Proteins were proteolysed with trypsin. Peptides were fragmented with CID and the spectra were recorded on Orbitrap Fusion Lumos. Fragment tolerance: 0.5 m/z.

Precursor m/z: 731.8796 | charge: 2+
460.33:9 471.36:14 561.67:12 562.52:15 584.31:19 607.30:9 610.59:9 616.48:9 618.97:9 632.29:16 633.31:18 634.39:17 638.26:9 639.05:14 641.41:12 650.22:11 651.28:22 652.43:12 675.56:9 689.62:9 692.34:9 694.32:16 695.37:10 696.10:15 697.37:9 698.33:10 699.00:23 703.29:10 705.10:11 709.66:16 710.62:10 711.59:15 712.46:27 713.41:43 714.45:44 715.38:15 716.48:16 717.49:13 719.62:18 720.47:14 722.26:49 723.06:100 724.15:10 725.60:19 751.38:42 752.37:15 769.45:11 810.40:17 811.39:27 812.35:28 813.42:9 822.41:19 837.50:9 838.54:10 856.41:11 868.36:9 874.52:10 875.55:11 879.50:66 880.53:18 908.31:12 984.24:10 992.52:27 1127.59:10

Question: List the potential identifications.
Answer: IEEVIGAGSFGEVR [99%]

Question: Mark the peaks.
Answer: prec-H2O++ (723.06) | y9 (879.50) | y7 (751.38) | y10 (992.52) | b7 (712.46) | b5 (584.31) | y8 (822.41) | y9 iso1 (880.53) | y6 (694.32) | y7 iso1 (752.37) | b4 (471.36) | b6 (641.41) | b9 (856.41) | b8 (769.45) | y5 (607.30) | y4 (460.33)

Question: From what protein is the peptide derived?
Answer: Ephrin type-B receptor 6 (Ephb6, O08644), residues 665 to 678 (shared; other genes: 1).